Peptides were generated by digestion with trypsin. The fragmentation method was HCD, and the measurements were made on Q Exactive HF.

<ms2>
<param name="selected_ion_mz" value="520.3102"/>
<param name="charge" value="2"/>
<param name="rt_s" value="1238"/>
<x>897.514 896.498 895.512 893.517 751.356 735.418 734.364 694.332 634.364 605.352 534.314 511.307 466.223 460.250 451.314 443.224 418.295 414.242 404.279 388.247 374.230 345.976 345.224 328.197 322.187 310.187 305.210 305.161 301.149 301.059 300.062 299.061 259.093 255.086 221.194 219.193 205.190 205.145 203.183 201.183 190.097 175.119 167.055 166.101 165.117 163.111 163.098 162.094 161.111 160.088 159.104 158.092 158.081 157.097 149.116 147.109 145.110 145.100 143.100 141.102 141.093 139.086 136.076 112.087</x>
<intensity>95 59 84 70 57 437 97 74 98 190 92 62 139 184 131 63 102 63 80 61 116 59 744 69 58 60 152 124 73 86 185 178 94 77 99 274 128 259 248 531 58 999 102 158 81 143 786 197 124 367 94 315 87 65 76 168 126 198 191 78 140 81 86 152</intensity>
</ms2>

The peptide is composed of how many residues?
The peptide is 7 residues long.

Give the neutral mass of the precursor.
By the relation M = (m/z − 1.00728) × 2, M is 1038.606 Da.

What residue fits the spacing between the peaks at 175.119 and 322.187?
The spacing comes out at 147.068. That corresponds to phenylalanine (F), residue mass 147.068.

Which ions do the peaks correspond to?
imm R-NH3 112.087, y1-NH3 158.092, y1 175.119, y2-NH3 305.161, cleaved tag 305.210, y2 322.187, precursor-H2O++ 511.307, b3 534.314, b4 605.352, y6 634.364

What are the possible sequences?
(itraq8)-TGAAIFR [99%]

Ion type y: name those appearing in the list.
y1, y2 and y6.

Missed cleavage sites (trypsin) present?
No missed sites.

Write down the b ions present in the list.
b3 and b4.

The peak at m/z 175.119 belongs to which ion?
You are looking at y1 at m/z 175.119, which corresponds to the last residue (R), charge 1+.